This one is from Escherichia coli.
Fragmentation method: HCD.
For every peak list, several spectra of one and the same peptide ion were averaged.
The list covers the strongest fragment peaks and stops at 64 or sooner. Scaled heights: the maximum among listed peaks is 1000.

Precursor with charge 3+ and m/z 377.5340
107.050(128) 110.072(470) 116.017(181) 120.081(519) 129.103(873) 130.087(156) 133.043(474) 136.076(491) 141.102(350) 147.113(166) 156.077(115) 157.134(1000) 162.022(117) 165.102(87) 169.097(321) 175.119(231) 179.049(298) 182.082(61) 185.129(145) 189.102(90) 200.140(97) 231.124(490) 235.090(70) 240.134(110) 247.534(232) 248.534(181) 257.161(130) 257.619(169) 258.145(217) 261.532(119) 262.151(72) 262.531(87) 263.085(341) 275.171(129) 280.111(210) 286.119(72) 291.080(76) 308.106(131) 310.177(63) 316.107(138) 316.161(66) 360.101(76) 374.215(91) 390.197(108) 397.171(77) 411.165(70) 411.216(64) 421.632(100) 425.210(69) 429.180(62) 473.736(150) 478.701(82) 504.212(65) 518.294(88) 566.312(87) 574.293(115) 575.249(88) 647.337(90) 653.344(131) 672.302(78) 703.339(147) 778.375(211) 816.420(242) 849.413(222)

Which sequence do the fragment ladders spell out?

Converting the precursor at m/z 377.5340 (3+) to neutral mass gives 1129.580 Da.

y ions, from the C-terminus, starting at water plus a proton (19.018):
y1 147.113: +128.095 = K
y2 275.171: +128.058 = Q
y3 390.197: +115.026 = D
y4 518.294: +128.097 = K
y5 647.337: +129.043 = E
y6 778.375: +131.038 = M
y7 849.413: +71.038 = A
Between the last y ion and the whole peptide (MH+): 281.17 = a stretch of undetermined residues

Result: <gap 281.17>AMEKDQK, incomplete where a mass is shown.

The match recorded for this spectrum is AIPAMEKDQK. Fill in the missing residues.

281.17: AIP, 281.174 by calculation
Total: 1129.580 Da calculated, 1129.580 Da from the precursor.

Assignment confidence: 0.99
Assignments: {"157.134": "a2", "129.103": "y1-H2O", "849.413": "y7", "258.145": "y2-NH3", "778.375": "y6", "147.113": "y1", "130.087": "y1-NH3", "473.736": "y8 2+", "185.129": "b2", "257.161": "y2-H2O", "275.171": "y2", "390.197": "y3", "647.337": "y5", "518.294": "y4", "672.302": "int PAMEKD", "425.210": "y7 2+", "316.161": "y8 3+", "504.212": "int MEKD", "429.180": "int PAME"}